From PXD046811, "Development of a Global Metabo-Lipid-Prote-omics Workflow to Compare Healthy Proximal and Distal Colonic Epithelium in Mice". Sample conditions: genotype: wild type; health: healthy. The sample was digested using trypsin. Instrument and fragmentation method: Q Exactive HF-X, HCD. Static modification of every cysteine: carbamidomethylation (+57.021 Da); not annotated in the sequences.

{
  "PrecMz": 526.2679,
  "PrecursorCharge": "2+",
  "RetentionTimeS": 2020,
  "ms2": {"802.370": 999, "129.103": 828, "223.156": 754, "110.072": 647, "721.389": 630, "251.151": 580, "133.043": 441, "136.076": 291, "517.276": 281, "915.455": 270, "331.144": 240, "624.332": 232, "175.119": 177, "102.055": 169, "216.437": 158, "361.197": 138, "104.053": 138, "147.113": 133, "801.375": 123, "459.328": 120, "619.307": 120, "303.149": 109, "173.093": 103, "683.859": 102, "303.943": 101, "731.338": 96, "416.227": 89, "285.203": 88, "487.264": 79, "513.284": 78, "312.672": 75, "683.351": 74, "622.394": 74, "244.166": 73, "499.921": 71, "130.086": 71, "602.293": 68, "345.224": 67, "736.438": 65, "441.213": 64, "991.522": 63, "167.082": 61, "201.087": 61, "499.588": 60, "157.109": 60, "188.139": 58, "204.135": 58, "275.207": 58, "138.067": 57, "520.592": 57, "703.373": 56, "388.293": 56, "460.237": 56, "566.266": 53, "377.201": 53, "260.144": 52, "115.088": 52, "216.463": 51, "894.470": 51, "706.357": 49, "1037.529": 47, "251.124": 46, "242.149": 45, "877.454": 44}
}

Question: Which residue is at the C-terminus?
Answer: The residue is lysine (K).

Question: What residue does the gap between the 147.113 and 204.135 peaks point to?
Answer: The gap amounts to 57.022; the matching residue is glycine (G) at residue mass 57.021.

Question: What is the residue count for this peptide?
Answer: Length: 10 residues.

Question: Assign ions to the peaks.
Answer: 147.113 (y1 +K), 204.135 (y2 +G), 624.332 (y6), 312.672 (y6 2+), 721.389 (y7 +P), 361.197 (y7 2+), 441.213 (y8 2+ +C), 331.144 (b3 +LGC), 129.103 (y1-H2O), 130.086 (y1-NH3), 703.373 (y7-H2O), 303.149 (a3), 102.055 (imm(E)), 133.043 (imm(C(cam)))

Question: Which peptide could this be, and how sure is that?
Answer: LGCPPPPEGK
Posterior probability: 99%

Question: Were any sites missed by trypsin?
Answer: Count: 0.